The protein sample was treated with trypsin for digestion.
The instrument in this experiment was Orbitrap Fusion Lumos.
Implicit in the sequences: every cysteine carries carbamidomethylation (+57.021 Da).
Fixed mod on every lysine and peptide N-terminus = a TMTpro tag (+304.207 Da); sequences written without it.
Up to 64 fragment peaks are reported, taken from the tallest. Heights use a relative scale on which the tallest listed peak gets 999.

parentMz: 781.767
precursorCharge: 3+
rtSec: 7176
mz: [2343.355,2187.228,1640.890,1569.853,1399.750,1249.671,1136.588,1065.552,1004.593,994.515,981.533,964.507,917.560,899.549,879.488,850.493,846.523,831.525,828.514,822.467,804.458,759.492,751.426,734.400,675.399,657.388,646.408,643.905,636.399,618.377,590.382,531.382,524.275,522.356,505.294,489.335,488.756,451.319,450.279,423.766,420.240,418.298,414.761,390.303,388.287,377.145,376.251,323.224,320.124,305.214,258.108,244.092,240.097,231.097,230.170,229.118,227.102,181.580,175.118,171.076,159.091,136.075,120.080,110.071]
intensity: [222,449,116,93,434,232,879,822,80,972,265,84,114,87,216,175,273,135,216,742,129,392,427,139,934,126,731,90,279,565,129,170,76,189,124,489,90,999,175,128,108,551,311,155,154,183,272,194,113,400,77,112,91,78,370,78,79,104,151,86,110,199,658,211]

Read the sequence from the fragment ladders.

From precursor m/z 781.767 and charge 3+, the neutral mass comes to 2342.279 Da.

y series, C-terminal residue first, counted from water plus a proton (19.018):
y1 451.319: +432.301 = K(+304.21)
y2 522.356: +71.037 = A
y3 636.399: +114.043 = N
y4 751.426: +115.027 = D
y5 850.493: +99.067 = V
y6 981.533: +131.040 = M
Remainder from the last y ion to MH+: 1361.75 = residues left unassigned

b-ion series, N-terminus onward, starting at 1.007 (a proton):
b1 418.298: +417.291 = L/I with the terminal +304.21
b2 489.335: +71.037 = A
b3 618.377: +129.042 = E
b4 675.399: +57.022 = G
b5 822.467: +147.068 = F
b6 879.488: +57.021 = G
b7 994.515: +115.027 = D
b8 1065.552: +71.037 = A
b9 1136.588: +71.036 = A
b10 1249.671: +113.083 = L/I

Between the cleavages of b 1249.671 and y 981.533, by the precursor mass: 113.09 = L/I

The match is the peptide IAEGFGDAALIMVDNAK. Its calculated mass is 2342.280 Da. The masses do not tell L from I, so that choice is not read from the ladders.

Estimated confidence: 99%
Matched peaks: 120.08: imm F, 240.10: int. AEG-H2O, 244.09: int. GDA, 258.11: int. AEG, 305.21: cleaved tag, 320.12: int. FGD, 377.15: int. GFGD, 390.30: a1, 418.30: b1, 451.32: y1, 489.34: b2, 522.36: y2, 590.38: a3, 618.38: b3, 636.40: y3, 657.39: b4-H2O, 675.40: b4, 734.40: y4-NH3, 751.43: y4, 804.46: b5-H2O, 822.47: b5, 850.49: y5, 879.49: b6, 964.51: y6-NH3, 981.53: y6, 994.52: b7, 1065.55: b8, 1136.59: b9, 1249.67: b10